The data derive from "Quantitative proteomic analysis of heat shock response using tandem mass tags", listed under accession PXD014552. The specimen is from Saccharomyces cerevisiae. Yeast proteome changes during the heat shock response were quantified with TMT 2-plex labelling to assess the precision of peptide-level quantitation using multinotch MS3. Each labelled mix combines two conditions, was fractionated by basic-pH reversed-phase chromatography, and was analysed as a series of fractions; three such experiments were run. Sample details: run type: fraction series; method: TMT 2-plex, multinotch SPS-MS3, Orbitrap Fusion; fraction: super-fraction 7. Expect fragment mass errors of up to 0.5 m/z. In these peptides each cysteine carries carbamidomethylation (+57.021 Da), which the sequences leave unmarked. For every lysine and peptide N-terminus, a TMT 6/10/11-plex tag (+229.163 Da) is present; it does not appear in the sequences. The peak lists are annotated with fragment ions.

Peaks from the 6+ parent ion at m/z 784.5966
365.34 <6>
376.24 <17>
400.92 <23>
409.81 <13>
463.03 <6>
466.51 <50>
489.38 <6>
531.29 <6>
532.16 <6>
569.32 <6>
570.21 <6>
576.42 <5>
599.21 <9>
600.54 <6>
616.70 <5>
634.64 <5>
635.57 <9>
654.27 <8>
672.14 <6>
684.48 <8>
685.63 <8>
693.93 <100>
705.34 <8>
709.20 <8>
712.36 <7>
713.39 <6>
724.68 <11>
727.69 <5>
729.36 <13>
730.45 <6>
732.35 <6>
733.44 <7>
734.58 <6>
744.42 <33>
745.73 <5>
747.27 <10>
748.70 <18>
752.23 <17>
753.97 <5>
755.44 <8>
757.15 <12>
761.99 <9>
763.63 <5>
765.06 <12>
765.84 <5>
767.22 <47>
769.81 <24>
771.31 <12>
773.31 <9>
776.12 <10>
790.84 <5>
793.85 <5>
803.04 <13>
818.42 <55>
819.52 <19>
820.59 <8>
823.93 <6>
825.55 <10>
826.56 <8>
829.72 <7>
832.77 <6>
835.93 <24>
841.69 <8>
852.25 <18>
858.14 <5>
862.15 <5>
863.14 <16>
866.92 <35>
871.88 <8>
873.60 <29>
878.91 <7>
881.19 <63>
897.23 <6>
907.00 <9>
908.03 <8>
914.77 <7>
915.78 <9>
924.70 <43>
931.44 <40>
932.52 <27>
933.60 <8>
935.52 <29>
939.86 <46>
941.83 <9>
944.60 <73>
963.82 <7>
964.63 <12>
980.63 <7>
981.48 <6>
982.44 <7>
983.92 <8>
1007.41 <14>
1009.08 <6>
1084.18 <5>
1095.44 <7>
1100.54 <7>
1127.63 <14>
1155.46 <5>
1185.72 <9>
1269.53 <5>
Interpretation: no reliable match
Measured neutral mass: 4701.536 Da